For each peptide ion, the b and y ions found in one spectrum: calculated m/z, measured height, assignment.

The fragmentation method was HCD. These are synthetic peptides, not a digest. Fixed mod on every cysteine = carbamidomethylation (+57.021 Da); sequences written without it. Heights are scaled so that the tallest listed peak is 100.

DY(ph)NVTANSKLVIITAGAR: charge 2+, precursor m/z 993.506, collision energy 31
(175.119, 28%) [y1]
(303.178, 11%) [y3]
(359.064, 29%) [b2]
(374.215, 21%) [y4]
(473.107, 100%) [b3]
(475.262, 44%) [y5]
(572.175, 48%) [b4]
(588.346, 48%) [y6]
(657.399, 13%) [y13^2]
(673.223, 27%) [b5]
(701.430, 63%) [y7]
(707.922, 38%) [y14^2]
(757.457, 18%) [y15^2]
(800.499, 70%) [y8]
(814.478, 35%) [y16^2]
(913.583, 74%) [y9]
(935.993, 30%) [y17^2]
(1041.678, 32%) [y10]
(1128.710, 60%) [y11]
(1242.753, 62%) [y12]
(1285.582, 19%) [b11]
(1313.790, 73%) [y13]
(1414.838, 97%) [y14]
(1511.750, 11%) [b13]

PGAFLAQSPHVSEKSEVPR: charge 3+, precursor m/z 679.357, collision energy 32
(155.081, 56%) [b2]
(175.119, 46%) [y1]
(186.124, 10%) [y3^2]
(226.119, 92%) [b3]
(272.172, 8%) [y2]
(371.240, 10%) [y3]
(373.187, 35%) [b4]
(486.271, 19%) [b5]
(503.759, 23%) [b10^2]
(557.308, 15%) [b6]
(584.309, 23%) [y10^2]
(587.315, 27%) [y5]
(596.809, 8%) [b12^2]
(632.836, 73%) [y11^2]
(661.330, 12%) [b13^2]
(676.352, 31%) [y12^2]
(715.410, 15%) [y6]
(775.900, 100%) [y14^2]
(832.442, 71%) [y15^2]
(844.452, 25%) [y7]
(905.976, 44%) [y16^2]
(931.484, 77%) [y8]
(941.495, 48%) [y17^2]
(970.005, 62%) [y18^2]
(1030.553, 44%) [y9]
(1167.612, 19%) [y10]
(1264.664, 42%) [y11]
(1351.696, 23%) [y12]

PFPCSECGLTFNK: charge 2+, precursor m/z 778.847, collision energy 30
(147.113, 5%) [y1]
(245.128, 19%) [b2]
(261.156, 10%) [y2]
(408.224, 7%) [y3]
(509.272, 12%) [y4]
(608.260, 4%) [y10^2]
(622.356, 1%) [y5]
(656.787, 100%) [y11^2]
(679.377, 8%) [y6]
(730.321, 13%) [y12^2]
(839.408, 11%) [y7]
(968.451, 5%) [y8]
(1048.423, 1%) [b9]
(1055.483, 27%) [y9]
(1149.470, 1%) [b10]
(1215.513, 17%) [y10]
(1312.566, 49%) [y11]